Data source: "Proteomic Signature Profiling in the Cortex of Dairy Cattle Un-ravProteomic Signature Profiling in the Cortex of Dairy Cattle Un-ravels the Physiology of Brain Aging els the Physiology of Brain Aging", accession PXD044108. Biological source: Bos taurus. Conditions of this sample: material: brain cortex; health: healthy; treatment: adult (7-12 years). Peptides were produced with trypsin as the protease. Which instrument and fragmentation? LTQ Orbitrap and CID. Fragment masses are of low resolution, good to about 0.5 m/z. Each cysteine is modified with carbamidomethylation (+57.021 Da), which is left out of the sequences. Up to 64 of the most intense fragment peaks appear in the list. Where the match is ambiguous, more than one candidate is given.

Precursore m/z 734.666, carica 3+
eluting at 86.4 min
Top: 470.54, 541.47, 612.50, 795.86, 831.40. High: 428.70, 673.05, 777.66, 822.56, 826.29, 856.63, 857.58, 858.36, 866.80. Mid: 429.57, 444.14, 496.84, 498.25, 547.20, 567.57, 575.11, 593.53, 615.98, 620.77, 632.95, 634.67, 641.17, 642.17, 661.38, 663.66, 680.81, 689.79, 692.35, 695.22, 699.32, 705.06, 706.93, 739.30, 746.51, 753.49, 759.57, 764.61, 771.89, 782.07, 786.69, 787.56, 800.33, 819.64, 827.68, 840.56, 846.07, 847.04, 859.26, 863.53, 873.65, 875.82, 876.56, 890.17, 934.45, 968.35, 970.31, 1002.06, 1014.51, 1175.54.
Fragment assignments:
ion	m/z
y(4)	470.54
y(5)	541.47
y(6)	612.50
y(8)	826.29
y(12)++	593.53
y(15)++	819.64
b(10)	1175.54
b(13)++	746.51
b(14)++	795.86
b(15)++	831.40
b(16)++	866.80
b(19)++	1014.51
b(15)-H2O++	822.56
Assignment: EQSGYYECSASNDVAAPVVR
Confidence: good
PTMs: only the fixed ones; Molecular formula: C92H140N26O35S; Explained intensity: 39%; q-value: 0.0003; Precursor neutral mass: 2200.976 Da